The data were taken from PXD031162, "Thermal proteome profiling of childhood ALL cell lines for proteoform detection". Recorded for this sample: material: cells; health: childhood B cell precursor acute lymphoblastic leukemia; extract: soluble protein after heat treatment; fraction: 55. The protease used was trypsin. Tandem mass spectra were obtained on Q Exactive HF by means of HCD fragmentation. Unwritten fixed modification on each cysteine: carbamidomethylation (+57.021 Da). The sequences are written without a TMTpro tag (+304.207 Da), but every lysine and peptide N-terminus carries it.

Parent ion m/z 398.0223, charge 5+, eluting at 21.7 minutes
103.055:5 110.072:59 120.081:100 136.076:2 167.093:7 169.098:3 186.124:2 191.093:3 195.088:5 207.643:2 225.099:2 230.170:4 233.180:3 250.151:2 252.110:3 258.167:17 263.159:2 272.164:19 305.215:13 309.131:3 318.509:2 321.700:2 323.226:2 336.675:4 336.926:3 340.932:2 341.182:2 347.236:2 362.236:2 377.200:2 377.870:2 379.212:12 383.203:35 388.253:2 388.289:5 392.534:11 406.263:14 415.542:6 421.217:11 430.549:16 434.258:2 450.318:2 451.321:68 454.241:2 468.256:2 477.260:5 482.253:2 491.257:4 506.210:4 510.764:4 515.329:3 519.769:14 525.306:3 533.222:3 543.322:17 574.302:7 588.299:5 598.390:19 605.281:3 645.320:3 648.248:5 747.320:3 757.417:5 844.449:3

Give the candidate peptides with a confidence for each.
THVDSHGHNVFK
Assignment confidence: 99%
Runners-up: -

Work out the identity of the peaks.
imm H = 110.072 | imm F = 120.081 | int. HG-CO = 167.093 | int. HG = 195.088 | int. SH = 225.099 | int. HN = 252.110 | b2-H2O++ = 263.159 | b2++ = 272.164 | whole tag = 305.215 | int. GHN = 309.131 | b3++ = 321.700 | b4++ = 379.212 | b8+++ = 392.534 | b1 = 406.263 | b9+++ = 430.549 | y1 = 451.321 | b6-H2O++ = 482.253 | b6++ = 491.257 | b7-H2O++ = 510.764 | a2 = 515.329 | b7++ = 519.769 | b2-H2O = 525.306 | b2 = 543.322 | b8++ = 588.299 | y2 = 598.390 | b9++ = 645.320 | b4 = 757.417 | b5 = 844.449